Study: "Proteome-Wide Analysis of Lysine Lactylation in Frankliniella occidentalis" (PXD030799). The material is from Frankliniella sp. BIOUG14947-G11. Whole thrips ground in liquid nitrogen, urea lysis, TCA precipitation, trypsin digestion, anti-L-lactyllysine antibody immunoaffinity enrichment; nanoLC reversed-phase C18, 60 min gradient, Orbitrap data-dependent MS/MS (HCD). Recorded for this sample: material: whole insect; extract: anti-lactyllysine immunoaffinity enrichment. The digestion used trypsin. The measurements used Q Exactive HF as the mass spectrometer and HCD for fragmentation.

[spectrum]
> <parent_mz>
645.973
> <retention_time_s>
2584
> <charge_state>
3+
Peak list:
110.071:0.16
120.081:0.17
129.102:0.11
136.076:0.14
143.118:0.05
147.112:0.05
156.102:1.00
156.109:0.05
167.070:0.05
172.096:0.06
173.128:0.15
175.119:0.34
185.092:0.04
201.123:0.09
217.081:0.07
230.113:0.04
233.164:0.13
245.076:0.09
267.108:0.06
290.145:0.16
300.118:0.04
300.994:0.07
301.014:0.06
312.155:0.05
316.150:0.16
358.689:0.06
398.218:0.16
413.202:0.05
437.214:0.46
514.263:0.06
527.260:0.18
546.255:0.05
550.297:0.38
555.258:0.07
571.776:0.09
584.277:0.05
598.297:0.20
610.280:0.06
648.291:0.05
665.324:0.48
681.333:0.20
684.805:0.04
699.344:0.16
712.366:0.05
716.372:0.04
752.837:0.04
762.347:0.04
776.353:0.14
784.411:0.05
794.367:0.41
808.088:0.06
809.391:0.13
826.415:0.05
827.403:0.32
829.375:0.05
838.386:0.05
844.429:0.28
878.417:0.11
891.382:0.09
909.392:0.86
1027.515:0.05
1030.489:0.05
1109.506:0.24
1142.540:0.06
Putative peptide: IFHEATQK[Lactyl]DEDLFDR
Match confidence: 90%
Modifications: lactylation on K8; Chemical formula: C85H126N22O30; Bonds covered: 13 of 14; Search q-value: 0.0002; Neutral mass: 1934.897 Da; Residues whose order the peaks leave open: I1-F2
Annotation: {"y1": 175.119, "y2": 290.145, "y3": 437.214, "y4": 550.297, "y5": 665.324, "y6": 794.367, "y7": 909.392, "y8": 1109.506, "y8 2+": 555.258, "y13 2+": 838.386, "b3": 398.218, "b4": 527.260, "b5": 598.297, "b6": 699.344, "b7": 827.403, "b8": 1027.515, "b8 2+": 514.263, "b9": 1142.540, "b9 2+": 571.776, "y5-NH3": 648.291, "y6-H2O": 776.353, "y7-H2O": 891.382, "y8-H2O 2+": 546.255, "y9-H2O 2+": 610.280, "y13-H2O 2+": 829.375, "b6-H2O": 681.333, "b7-H2O": 809.391, "b11-H2O 2+": 684.805, "a2": 233.164, "internal DE-CO": 217.081, "internal TQ": 230.113, "internal DE": 245.076, "internal HE": 267.108, "internal K[Lactyl]D": 316.150, "Imm-H": 110.071, "Imm-F": 120.081}